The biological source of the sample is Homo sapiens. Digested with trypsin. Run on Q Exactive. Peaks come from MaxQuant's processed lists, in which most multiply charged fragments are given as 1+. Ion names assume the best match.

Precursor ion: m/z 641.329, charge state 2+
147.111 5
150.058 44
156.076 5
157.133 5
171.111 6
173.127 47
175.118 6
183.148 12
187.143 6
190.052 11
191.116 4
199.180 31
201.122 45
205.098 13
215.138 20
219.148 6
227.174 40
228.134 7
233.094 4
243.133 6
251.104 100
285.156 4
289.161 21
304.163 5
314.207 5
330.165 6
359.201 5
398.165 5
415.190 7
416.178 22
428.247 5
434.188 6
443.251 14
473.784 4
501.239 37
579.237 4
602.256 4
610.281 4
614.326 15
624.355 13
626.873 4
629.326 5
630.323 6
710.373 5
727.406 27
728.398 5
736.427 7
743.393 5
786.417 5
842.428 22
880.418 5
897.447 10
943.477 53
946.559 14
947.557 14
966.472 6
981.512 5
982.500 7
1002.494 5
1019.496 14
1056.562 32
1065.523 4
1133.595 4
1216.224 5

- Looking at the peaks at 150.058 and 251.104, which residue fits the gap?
  The distance between the peaks is 101.046, which fits the residue mass of threonine (T), 101.048.

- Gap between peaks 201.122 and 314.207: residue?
  Taking the difference yields 113.085, in agreement with leucine or isoleucine (L/I), residue mass 113.084.

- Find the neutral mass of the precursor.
  Applying (m/z − 1.00728) × 2 yields 1280.643 Da.

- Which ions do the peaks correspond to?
  150.058 y1, 251.104 y2, 201.122 b2, 314.207 b3, 428.247 b4, 629.326 b6, 728.398 b7, 233.094 y2-H2O, 710.373 b7-H2O, 173.127 a2, 304.163 internal-VGF, 415.190 internal-NSNV

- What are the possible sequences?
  {"SLINSNVGFVTM": 0.99}

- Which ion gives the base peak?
  m/z 251.104 corresponds to y2, i.e. the last 2 residues (TM), charge 1+.

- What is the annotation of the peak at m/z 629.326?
  The ion at m/z 629.326 is b6, corresponding to the first 6 residues (SLINSN), charge 1+.

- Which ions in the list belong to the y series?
  y1 and y2.